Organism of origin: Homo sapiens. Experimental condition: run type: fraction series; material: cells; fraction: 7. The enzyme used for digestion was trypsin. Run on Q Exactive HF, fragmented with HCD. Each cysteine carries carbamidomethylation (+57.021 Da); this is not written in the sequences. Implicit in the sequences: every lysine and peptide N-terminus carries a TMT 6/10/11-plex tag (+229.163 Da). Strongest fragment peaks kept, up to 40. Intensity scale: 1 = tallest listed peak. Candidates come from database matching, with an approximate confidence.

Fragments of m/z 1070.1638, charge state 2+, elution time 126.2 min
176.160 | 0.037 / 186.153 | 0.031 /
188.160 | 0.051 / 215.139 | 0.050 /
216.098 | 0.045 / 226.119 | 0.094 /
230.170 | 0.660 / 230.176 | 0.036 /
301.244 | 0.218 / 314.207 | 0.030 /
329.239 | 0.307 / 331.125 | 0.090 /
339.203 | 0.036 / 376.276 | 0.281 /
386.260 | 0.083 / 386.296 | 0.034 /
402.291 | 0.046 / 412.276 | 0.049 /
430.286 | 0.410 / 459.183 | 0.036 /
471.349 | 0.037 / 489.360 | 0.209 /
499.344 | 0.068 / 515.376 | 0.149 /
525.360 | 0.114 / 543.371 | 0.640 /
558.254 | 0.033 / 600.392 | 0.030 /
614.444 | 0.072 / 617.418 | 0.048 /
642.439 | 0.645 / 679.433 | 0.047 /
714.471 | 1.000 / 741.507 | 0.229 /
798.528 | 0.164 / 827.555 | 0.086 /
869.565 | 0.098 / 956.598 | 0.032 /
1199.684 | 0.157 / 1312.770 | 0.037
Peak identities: int(TL) at 215.139; int(SQ) at 216.098; int(PQ) at 226.119; intact tag at 230.170; a1 at 301.244; int(TLV) at 314.207; b1 at 329.239; int(SQD) at 331.125; int(IPQ) at 339.203; y1 at 376.276; a2 at 402.291; b2-H2O at 412.276; b2 at 430.286; y2-H2O at 471.349; y2 at 489.360; a3 at 515.376; b3-H2O at 525.360; b3 at 543.371; y3-NH3 at 600.392; a4 at 614.444; y3 at 617.418; b4 at 642.439; y4 at 714.471; b5 at 741.507; b6 at 798.528; y5 at 827.555; b7 at 869.565; b8 at 956.598; b10 at 1199.684; b11 at 1312.770
Rank 1: VTLVVGASQDIIPQLK, very strong
Mods: only the fixed ones
Chemical formula: C92[13C]8H173N21[15N]2O27
Calculated monoisotopic mass: 2138.3080 Da
Error: +2.3 ppm
Intensity explained: 93%
Cleavages seen: 14 of 15
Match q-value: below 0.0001
From protein: Catechol O-methyltransferase (COMT, P21964)
Order taken from the database: Q9-D10